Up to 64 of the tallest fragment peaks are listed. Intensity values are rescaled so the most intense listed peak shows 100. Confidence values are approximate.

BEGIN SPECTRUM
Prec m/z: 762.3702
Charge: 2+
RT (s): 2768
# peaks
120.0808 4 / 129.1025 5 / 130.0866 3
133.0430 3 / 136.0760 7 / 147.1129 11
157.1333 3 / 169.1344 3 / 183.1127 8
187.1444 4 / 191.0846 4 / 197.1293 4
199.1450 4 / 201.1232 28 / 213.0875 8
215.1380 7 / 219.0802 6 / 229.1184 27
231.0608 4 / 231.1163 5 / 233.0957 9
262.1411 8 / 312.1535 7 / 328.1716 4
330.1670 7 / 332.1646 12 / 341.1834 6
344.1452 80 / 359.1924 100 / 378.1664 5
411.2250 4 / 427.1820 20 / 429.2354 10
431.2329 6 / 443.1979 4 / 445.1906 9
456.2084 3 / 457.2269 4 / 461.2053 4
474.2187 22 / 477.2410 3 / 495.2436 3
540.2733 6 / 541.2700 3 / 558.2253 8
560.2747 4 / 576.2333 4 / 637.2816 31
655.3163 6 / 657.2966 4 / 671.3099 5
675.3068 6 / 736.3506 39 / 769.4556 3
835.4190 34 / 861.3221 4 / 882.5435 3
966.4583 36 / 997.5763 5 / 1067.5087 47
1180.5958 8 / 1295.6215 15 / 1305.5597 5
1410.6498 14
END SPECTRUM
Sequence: IDDLTMVVYDPDK
Match confidence: high
Modified residues: none | Monoisotopic mass: 1522.7225 Da | Precursor mass error: +2.2 ppm | Bonds covered: 12 of 12 | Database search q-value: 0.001 | Observed mass: 1522.726 Da | Peptide ends: one end was not made by the enzyme | Order not fixed by the main ion series: none
What each peak is: y3 at 359.1924, b3 at 344.1452, y9 at 1067.5087, y6 at 736.3506, y8 at 966.4583, y7 at 835.4190, y5 at 637.2816, a2 at 201.1232, b2 at 229.1184, y4 at 474.2187, y11 at 1295.6215, y12 at 1410.6498, int. TMV at 332.1646, y1 at 147.1129, a4 at 429.2354, int. DDLT at 445.1906, int. TM at 233.0957, y10 at 1180.5958, y2 at 262.1411, int. DP at 213.0875, imm. Y at 136.0760, int. DLT at 330.1670, int. DLT-H2O at 312.1535, int. LT at 215.1380, y3-H2O at 341.1834, int. TMVV at 431.2329, int. VYD at 378.1664, y1-H2O at 129.1025, b6-H2O at 671.3099, int. MV at 231.1163, int. DLTM at 461.2053, int. LT-H2O at 197.1293, int. DD at 231.0608, b4 at 457.2269, int. LT-CO at 187.1444, int. VV at 199.1450, y4-H2O at 456.2084, y1-NH3 at 130.0866

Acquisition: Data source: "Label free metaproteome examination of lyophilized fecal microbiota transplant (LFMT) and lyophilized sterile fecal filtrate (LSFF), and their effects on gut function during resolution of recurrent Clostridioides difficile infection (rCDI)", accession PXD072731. The sample is from Homo sapiens. Enzymatic digestion was performed using trypsin. These are HCD spectra acquired on Orbitrap Exploris 480.